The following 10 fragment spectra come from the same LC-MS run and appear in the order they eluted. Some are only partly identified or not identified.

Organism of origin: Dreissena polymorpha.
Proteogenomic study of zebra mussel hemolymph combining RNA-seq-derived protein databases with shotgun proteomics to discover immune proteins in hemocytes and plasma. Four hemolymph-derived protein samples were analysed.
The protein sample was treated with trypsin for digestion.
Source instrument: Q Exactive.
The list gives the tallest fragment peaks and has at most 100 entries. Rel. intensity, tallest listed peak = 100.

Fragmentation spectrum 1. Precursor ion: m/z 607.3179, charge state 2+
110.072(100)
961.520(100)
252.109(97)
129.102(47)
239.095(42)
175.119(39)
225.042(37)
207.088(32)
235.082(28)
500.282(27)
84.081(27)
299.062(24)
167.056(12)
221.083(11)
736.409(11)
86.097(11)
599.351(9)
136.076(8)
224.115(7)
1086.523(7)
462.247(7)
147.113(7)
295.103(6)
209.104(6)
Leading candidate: HNPQHVPLDR via the M+1 peak
Estimated probability: 99%
Not ruled out: none
Mods: none
Calculated monoisotopic mass: 1211.6160 Da
Share of listed intensity explained: 62%
Protein's organism: Dreissena polymorpha
Assigned peaks: 175.119 = y1; 500.282 = y4; 599.351 = y5; 736.409 = y6; 961.520 = y8; 252.109 = b2; 462.247 = b8 2+; 235.082 = b2-NH3; 224.115 = a2; 86.097 = immonium L/I; 110.072 = immonium H

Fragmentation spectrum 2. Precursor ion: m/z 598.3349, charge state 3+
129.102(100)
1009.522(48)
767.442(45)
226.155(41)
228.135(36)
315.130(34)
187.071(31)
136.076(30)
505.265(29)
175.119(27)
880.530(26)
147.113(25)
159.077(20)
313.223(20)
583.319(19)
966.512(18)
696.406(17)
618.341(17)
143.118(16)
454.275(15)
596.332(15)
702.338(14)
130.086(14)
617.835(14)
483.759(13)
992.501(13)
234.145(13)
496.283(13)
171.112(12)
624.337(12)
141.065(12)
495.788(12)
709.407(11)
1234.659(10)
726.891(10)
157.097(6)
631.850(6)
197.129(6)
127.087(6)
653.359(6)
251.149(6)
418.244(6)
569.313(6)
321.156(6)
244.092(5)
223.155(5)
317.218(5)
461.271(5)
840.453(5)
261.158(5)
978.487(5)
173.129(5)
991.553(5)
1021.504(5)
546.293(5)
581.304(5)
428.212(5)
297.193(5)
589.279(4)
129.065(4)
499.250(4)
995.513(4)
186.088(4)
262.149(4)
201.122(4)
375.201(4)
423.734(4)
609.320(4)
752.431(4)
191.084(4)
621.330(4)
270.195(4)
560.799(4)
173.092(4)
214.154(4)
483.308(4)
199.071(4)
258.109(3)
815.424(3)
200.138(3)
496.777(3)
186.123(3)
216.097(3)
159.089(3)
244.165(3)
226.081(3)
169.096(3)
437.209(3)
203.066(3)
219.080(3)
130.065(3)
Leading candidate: LGGIFAPK(carb)PSTGPHKSR
Estimated probability: 45%
Not ruled out: LGGIFAPKPSTGPHK(carb)SR, 15%
These differ only in where the modification sits.
Assigned peaks, taking the likeliest candidate: 175.119 = y1; 262.149 = y2; 966.512 = y9; 483.759 = y9 2+; 569.313 = y10 2+; 1234.659 = y11; 617.835 = y11 2+; 653.359 = y12 2+; 726.891 = y13 2+; 840.453 = y16 2+; 171.112 = b2; 228.135 = b3; 560.799 = y10-NH3 2+; 609.320 = y11-NH3 2+; 143.118 = a2; 200.138 = a3; 618.341 = y11 2+ M+1

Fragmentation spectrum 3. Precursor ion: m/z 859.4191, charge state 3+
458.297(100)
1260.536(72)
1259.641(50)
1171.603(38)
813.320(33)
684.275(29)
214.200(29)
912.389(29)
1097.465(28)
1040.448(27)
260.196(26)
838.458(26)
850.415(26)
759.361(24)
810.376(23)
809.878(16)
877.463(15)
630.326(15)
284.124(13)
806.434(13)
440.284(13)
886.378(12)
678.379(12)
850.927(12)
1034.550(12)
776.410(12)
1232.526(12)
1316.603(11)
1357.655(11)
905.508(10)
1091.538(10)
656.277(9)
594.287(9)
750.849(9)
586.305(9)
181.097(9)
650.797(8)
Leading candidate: LNKEHAGSC(cam)AFTPADVTSEADVKK via the M+1 peak
Estimated probability: 60%
Not ruled out: none
Assigned peaks: 776.410 = y7; 877.463 = y8; 1091.538 = y10; 1259.641 = y12; 630.326 = y12 2+; 1316.603 = b12

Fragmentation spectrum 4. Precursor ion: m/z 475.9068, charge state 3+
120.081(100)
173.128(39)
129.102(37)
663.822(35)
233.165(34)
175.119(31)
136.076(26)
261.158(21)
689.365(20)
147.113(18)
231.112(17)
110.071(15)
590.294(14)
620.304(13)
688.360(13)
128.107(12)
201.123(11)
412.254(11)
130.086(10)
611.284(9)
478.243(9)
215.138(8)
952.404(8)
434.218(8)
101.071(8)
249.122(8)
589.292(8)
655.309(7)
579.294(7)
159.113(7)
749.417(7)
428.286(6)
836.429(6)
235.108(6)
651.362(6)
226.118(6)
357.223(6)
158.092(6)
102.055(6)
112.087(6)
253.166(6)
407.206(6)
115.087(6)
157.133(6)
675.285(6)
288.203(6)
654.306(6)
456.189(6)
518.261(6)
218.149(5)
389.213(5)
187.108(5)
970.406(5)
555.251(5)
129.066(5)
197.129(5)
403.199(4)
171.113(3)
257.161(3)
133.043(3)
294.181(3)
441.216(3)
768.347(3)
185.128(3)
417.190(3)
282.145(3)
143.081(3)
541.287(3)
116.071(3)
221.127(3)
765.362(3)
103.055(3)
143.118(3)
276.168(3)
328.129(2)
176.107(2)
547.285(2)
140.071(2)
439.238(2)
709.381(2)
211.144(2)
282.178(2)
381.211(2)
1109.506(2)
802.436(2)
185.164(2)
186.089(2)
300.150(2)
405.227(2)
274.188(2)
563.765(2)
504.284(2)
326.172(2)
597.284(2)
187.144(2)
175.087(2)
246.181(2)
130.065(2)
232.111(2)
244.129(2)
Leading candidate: VSIRW(ox)NGYC(cam)VR
Estimated probability: 75%
Not ruled out: none
Assigned peaks: 175.119 = y1; 274.188 = y2; 434.218 = y3; 597.284 = y4; 654.306 = y5; 768.347 = y6; 563.765 = y8 2+; 620.304 = y9 2+; 663.822 = y10 2+; 187.108 = b2; 158.092 = y1-NH3; 257.161 = y2-NH3; 417.190 = y3-NH3; 1109.506 = y8-NH3; 555.251 = y8-NH3 2+; 655.309 = y10-NH3 2+; 282.178 = b3-H2O; 159.113 = a2; 357.223 = internal SIR; 112.087 = immonium R-NH3; 133.043 = immonium C(cam); 136.076 = immonium Y

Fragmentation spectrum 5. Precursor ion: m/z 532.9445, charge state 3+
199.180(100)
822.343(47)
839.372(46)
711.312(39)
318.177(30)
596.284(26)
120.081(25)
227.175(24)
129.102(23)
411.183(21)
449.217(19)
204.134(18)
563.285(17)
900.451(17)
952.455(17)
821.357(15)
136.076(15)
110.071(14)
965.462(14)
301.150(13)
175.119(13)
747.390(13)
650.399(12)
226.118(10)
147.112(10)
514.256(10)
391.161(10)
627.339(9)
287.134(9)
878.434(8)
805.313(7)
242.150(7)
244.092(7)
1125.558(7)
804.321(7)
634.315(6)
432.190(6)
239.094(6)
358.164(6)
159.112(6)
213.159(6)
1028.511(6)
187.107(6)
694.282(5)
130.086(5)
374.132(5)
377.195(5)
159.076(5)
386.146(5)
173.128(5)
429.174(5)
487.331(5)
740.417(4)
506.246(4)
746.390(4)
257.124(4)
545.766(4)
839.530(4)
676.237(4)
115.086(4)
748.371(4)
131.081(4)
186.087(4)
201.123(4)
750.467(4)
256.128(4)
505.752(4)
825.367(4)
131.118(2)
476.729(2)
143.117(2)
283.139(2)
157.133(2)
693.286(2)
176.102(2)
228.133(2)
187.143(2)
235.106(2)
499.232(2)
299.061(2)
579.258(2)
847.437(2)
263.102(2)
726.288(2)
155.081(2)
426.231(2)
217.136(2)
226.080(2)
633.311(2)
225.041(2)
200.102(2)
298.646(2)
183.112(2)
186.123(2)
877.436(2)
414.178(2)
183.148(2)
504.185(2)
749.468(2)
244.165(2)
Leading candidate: TGQALPQC(cam)ILHAMR via the M+1 peak
Estimated probability: 99%
Not ruled out: none
Mods: carbamidomethylation on C8
Calculated monoisotopic mass: 1594.8072 Da
Share of listed intensity explained: 22%
Protein's organism: Dreissena polymorpha
Assigned peaks: 175.119 = y1; 377.195 = y3; 514.256 = y4; 627.339 = y5; 740.417 = y6; 900.451 = y7; 1028.511 = y8; 1125.558 = y9; 563.285 = y9 2+; 159.076 = b2; 287.134 = b3; 506.246 = y8-NH3 2+; 839.372 = b8-NH3; 952.455 = b9-NH3; 131.081 = a2; 257.124 = internal GQA; 386.146 = internal PQC(cam); 499.232 = internal LPQC(cam); 110.071 = immonium H

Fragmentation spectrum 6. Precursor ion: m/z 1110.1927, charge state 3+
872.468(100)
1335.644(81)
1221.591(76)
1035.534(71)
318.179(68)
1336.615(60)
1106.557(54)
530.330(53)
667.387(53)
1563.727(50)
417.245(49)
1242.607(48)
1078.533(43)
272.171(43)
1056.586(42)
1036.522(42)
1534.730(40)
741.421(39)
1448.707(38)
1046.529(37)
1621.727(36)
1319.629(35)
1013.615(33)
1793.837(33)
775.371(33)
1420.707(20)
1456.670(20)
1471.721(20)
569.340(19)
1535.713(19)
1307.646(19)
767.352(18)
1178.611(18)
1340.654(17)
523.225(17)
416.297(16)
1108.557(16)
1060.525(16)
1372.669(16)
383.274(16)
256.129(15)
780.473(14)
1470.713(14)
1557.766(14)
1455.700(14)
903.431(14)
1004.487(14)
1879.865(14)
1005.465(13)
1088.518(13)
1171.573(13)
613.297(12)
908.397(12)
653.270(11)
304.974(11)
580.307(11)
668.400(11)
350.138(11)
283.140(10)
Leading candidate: RILGEATMYADNIDTEYEADM(ox)ELHLVNGK via the M+1 peak
Estimated probability: 99%
Not ruled out: none
Mods: oxidation on M21
Calculated monoisotopic mass: 3326.5435 Da
Share of listed intensity explained: 58%
Assigned peaks: 318.179 = y3; 417.245 = y4; 530.330 = y5; 667.387 = y6; 780.473 = y7; 1171.573 = y10; 1242.607 = y11; 1534.730 = y13; 1879.865 = y16; 383.274 = b3; 569.340 = b5; 741.421 = b7; 872.468 = b8; 1035.534 = b9; 1106.557 = b10; 1221.591 = b11; 1335.644 = b12; 1448.707 = b13; 1563.727 = b14; 1793.837 = b16; 1178.611 = y11-CH4SO; 613.297 = y11-NH3 2+; 1470.713 = y13-CH4SO; 1307.646 = a12; 1088.518 = parent-CH4SO 3+; 1471.721 = y13-CH4SO M+1

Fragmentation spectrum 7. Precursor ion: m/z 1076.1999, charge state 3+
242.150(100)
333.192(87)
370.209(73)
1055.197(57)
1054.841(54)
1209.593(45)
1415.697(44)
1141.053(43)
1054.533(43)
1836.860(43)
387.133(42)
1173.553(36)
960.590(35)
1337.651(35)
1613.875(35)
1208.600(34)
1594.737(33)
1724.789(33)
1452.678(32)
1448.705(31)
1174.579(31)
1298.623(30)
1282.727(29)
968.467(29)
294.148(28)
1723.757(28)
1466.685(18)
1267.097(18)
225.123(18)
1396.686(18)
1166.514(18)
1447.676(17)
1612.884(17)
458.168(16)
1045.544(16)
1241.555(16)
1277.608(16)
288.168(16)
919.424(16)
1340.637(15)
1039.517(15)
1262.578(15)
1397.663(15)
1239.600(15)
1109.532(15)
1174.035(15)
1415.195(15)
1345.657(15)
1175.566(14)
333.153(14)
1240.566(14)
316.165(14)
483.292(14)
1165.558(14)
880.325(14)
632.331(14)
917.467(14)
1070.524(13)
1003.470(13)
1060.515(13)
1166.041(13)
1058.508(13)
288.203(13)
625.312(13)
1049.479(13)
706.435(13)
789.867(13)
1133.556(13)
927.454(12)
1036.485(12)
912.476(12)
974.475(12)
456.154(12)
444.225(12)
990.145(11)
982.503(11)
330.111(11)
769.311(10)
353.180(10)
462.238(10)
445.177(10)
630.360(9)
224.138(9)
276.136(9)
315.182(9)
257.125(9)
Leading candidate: LQQLFNHTM(ox)FILEQEEYQREGIEWK via the M+1 peak
Estimated probability: 95%
Not ruled out: none
Mods: oxidation on M9
Calculated monoisotopic mass: 3224.5601 Da
Share of listed intensity explained: 39%
Protein's organism: Dreissena polymorpha
Assigned peaks: 333.192 = y2; 462.238 = y3; 288.168 = y4 2+; 632.331 = y5; 917.467 = y7; 1045.544 = y8; 1208.600 = y9; 1337.651 = y10; 1466.685 = y11; 1594.737 = y12; 1836.860 = y14; 1298.623 = y20 2+; 242.150 = b2; 370.209 = b3; 483.292 = b4; 630.360 = b5; 982.503 = b8; 315.182 = y2-H2O; 316.165 = y2-NH3; 444.225 = y3-H2O; 1448.705 = y11-H2O; 224.138 = b2-H2O; 225.123 = b2-NH3; 353.180 = b3-NH3; 1054.533 = parent-CH4SO 3+; 1209.593 = y9 M+1

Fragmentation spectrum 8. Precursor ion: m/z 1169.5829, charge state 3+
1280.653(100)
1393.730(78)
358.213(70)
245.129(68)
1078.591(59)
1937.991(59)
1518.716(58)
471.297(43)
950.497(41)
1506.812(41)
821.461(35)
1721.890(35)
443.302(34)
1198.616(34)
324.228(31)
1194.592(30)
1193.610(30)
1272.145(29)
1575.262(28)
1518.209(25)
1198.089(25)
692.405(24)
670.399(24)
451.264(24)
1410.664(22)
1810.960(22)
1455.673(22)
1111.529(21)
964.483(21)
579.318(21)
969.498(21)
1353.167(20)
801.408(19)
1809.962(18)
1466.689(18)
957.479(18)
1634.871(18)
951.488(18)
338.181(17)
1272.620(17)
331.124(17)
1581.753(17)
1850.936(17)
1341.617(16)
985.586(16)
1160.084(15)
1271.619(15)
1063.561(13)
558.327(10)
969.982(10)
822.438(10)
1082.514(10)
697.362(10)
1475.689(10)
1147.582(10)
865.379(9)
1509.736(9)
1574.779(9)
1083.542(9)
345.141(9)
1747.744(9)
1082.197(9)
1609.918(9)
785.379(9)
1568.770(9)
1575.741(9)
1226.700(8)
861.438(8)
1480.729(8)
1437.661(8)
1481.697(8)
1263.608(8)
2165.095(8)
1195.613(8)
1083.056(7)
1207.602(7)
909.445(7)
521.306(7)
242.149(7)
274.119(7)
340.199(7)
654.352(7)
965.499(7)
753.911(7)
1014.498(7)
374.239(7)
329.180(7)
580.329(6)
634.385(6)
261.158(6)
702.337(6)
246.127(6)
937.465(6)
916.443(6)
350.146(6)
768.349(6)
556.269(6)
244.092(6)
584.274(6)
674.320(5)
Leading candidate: FPLLSQDYFTENISESQLLSDKEELQLYR via the M+1 peak
Estimated probability: 99%
Not ruled out: none
Mods: none
Calculated monoisotopic mass: 3504.7300 Da
Share of listed intensity explained: 71%
Protein's organism: Dreissena polymorpha
Assigned peaks: 338.181 = y2; 451.264 = y3; 579.318 = y4; 692.405 = y5; 821.461 = y6; 950.497 = y7; 1078.591 = y8; 1193.610 = y9; 1280.653 = y10; 1393.730 = y11; 697.362 = y11 2+; 1506.812 = y12; 753.911 = y12 2+; 1634.871 = y13; 1721.890 = y14; 1850.936 = y15; 1937.991 = y16; 969.498 = y16 2+; 2165.095 = y18; 1083.056 = y18 2+; 1147.582 = y19 2+; 1198.089 = y20 2+; 1271.619 = y21 2+; 1353.167 = y22 2+; 1410.664 = y23 2+; 1518.209 = y25 2+; 1574.779 = y26 2+; 245.129 = b2; 358.213 = b3; 471.297 = b4; 558.327 = b5; 801.408 = b7; 964.483 = b8; 1111.529 = b9; 1341.617 = b11; 1455.673 = b12; 1568.770 = b13; 1263.608 = y10-NH3; 1509.736 = y25-NH3 2+; 340.199 = b3-H2O; 1194.592 = b10-H2O; 1437.661 = b12-H2O; 443.302 = a4; 1083.542 = a9; 242.149 = internal QL; 244.092 = internal QD; 324.228 = internal PLL; 329.180 = internal LSQ; 331.124 = internal SQD; 345.141 = internal TEN; 1518.716 = y25 2+ M+1

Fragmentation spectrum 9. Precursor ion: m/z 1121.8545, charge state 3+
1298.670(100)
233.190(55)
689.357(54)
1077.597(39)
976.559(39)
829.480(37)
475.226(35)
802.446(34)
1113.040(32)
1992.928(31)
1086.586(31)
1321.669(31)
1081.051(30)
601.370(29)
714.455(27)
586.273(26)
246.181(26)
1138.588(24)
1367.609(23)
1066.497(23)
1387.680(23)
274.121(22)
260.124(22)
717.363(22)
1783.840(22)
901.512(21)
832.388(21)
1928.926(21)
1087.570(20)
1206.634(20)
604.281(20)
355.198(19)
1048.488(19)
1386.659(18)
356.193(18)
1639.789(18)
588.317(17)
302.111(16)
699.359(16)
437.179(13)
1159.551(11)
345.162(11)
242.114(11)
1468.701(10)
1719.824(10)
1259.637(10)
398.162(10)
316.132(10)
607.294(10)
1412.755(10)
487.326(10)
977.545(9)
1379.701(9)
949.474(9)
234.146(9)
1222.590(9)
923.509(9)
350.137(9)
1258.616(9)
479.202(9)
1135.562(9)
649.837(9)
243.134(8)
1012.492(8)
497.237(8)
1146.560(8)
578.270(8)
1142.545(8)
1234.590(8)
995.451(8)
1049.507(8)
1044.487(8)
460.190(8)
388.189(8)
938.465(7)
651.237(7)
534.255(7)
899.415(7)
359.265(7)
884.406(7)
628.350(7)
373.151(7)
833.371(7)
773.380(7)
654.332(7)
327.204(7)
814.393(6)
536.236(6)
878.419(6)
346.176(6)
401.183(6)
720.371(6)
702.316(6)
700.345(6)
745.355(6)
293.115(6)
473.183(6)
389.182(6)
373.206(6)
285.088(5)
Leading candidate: TGTIC(cam)AIDYAWDVLGSGNM(ox)DETFDLNQIVK via the M+1 peak
Estimated probability: 95%
Not ruled out: none
Mods: carbamidomethylation on C5 and oxidation on M19
Calculated monoisotopic mass: 3361.5483 Da
Share of listed intensity explained: 39%
Protein's organism: Dreissena polymorpha
Assigned peaks: 246.181 = y2; 359.265 = y3; 487.326 = y4; 601.370 = y5; 714.455 = y6; 829.480 = y7; 976.559 = y8; 1077.597 = y9; 1206.634 = y10; 1321.669 = y11; 1468.701 = y12; 1639.789 = y14; 1783.840 = y16; 260.124 = b3; 373.206 = b4; 604.281 = b6; 717.363 = b7; 832.388 = b8; 995.451 = b9; 1066.497 = b10; 1367.609 = b12; 1719.824 = y16-CH4SO; 242.114 = b3-H2O; 355.198 = b4-H2O; 586.273 = b6-H2O; 699.359 = b7-H2O; 1048.488 = b10-H2O; 345.162 = internal IC(cam)A; 350.137 = internal DYA; 356.193 = internal LNQ; 373.151 = internal AWD; 401.183 = internal WDV; 460.190 = internal C(cam)AID

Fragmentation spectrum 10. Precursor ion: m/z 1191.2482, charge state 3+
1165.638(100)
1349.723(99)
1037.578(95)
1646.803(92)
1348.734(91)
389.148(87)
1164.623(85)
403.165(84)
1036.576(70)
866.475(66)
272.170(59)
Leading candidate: EKMTQIMFETFNC(cam)PAMYVAIQ(deam)AVLSLYASGR via the M+1 peak
Estimated probability: 30%
Not ruled out: EKMTQIMFETFNC(cam)PAMYVAIQAVLSLYASGR via the M+2 peak, 20%; EKMTQIMFETFN(deam)C(cam)PAMYVAIQAVLSLYASGR via the M+1 peak, 5%
Either deamidation, or the instrument picked a heavier isotope.
Assigned peaks, taking the likeliest candidate: 866.475 = y8; 1036.576 = y10; 1165.638 = y11; 1349.723 = y13; 1037.578 = y10 M+1